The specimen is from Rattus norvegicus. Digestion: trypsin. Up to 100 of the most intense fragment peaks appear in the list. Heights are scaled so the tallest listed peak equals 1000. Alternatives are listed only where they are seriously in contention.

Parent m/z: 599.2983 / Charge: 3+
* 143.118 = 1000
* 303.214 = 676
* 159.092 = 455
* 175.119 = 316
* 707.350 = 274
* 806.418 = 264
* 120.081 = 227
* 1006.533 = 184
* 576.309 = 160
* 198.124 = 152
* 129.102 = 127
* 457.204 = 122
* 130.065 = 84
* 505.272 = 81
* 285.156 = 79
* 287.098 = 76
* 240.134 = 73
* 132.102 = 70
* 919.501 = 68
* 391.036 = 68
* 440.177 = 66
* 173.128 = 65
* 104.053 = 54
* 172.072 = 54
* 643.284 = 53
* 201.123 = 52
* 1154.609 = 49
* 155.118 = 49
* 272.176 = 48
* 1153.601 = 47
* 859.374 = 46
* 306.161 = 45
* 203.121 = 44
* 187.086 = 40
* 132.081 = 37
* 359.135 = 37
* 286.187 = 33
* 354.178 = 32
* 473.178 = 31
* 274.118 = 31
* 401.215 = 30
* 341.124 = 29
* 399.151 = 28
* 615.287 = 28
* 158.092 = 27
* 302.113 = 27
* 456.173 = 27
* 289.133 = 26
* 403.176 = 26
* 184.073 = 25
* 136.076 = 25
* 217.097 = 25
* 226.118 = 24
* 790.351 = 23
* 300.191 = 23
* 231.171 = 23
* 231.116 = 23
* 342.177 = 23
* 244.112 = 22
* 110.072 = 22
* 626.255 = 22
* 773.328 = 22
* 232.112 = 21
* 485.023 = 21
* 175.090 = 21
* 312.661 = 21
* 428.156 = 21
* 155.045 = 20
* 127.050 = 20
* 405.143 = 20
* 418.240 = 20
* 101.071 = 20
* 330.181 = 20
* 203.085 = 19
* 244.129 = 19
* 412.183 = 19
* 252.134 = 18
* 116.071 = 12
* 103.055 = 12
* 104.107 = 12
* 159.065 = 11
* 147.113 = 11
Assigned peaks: 175.119 y1+; 303.214 y2+; 418.240 y3+; 505.272 y4+; 576.309 y5+; 707.350 y6+; 354.178 y6++; 806.418 y7+; 919.501 y8+; 1006.533 y9+; 1153.601 y10+; 285.156 b2+; 342.177 b3+; 457.204 b4+; 643.284 b5+; 790.351 b6+; 158.092 y1-NH3+; 286.187 y2-NH3+; 401.215 y3-NH3+; 440.177 b4-NH3+; 626.255 b5-NH3+; 773.328 b6-NH3+; 859.374 b7-H2O+; 143.118 a1+; 615.287 a5+; 172.072 int NG; 173.128 int SI-CO; 175.090 int MA-CO; 201.123 int SI; 203.085 int MA; 203.121 int VM-CO; 231.116 int VM; 244.129 int DK; 274.118 int DW-CO; 287.098 int NGD; 300.191 int SIV; 302.113 int DW; 359.135 int GDW; 405.143 int MASD; 473.178 int NGDW; 104.053 M immonium; 120.081 F immonium; 159.092 W immonium; 1154.609 y10+ isotope
First choice: [Carbamidomethyl]-LNGDWFSIVMASDKR [70%] / anything else [30%]